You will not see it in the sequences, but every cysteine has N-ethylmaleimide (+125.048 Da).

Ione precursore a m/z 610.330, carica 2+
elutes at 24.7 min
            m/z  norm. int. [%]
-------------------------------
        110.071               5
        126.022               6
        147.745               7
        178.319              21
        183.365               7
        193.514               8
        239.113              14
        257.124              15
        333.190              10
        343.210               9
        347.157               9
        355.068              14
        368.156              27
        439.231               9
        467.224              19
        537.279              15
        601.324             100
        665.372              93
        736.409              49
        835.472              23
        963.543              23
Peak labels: y3 = 343.210 | y6 = 665.372 | y6^2+ = 333.190 | y7 = 736.409 | y8 = 835.472 | y9 = 963.543 | b2 = 257.124 | b2-H2O = 239.113 | b3-NH3 = 368.156 | b4-NH3 = 467.224 | b5-H2O = 537.279 | parent-H2O^2+ = 601.324
Interpretation: QQQVAPPQPAR (confident, 99%)
Modifications: none
Formula: C52H86N18O16
Calculated mass: 1218.6469 Da
Explained intensity: 82%
Cleavages seen: 5 of 10
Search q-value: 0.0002
Precursor neutral mass: 1218.645 Da
Order not fixed by the main ion series: P6-Q8, P9-R11

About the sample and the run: Species in the dataset: Yarrowia lipolytica and Rhodotorula toruloides. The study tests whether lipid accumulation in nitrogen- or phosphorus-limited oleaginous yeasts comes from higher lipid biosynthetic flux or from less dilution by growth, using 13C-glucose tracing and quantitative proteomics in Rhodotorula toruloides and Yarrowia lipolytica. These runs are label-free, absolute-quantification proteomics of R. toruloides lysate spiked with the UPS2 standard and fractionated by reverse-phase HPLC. Experimental condition: strain: IFO0880; material: cells; method: label-free data-dependent acquisition, Orbitrap Fusion Lumos. Digestion: trypsin. Fragmentation method: HCD.